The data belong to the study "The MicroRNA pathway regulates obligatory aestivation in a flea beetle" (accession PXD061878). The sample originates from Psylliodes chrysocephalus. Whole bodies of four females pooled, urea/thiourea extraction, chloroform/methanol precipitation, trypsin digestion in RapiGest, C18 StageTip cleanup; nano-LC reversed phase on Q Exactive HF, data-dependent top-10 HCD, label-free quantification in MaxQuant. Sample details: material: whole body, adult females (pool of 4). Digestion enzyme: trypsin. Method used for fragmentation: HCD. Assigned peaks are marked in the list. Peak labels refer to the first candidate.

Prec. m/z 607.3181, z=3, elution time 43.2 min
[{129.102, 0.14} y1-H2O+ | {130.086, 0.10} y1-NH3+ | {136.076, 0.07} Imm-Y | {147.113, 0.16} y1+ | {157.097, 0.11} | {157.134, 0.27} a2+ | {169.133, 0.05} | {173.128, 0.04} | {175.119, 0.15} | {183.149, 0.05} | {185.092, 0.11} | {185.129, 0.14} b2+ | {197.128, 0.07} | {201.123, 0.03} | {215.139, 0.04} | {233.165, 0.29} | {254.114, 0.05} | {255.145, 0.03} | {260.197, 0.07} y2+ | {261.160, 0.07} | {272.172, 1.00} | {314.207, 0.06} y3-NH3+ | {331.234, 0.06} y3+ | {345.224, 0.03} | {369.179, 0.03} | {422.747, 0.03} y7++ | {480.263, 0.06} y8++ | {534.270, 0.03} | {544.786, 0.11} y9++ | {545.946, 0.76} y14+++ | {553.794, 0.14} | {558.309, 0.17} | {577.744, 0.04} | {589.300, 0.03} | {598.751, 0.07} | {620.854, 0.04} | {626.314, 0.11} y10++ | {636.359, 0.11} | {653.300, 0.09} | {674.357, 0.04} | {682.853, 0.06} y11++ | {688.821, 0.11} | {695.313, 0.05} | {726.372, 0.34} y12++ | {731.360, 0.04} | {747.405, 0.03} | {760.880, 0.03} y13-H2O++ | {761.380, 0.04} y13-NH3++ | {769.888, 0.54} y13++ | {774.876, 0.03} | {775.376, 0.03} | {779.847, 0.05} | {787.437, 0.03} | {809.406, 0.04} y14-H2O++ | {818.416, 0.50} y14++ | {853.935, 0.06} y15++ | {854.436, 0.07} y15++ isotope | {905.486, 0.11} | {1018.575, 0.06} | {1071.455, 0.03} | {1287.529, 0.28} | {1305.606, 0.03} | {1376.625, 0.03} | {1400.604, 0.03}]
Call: LAPSSLYEDRVEEALK (0.99)
Modified residues: none | Monoisotopic mass: 1818.9363 Da | Bonds covered: 12 of 15 | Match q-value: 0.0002 | Protein match: NADP-dependent oxidoreductase domain-containing protein (PSYICH_LOCUS6435, A0A9P0CMC3) | Protein positions: 78-93 | Organism: Psylliodes chrysocephalus | Observed mass: 1818.932 Da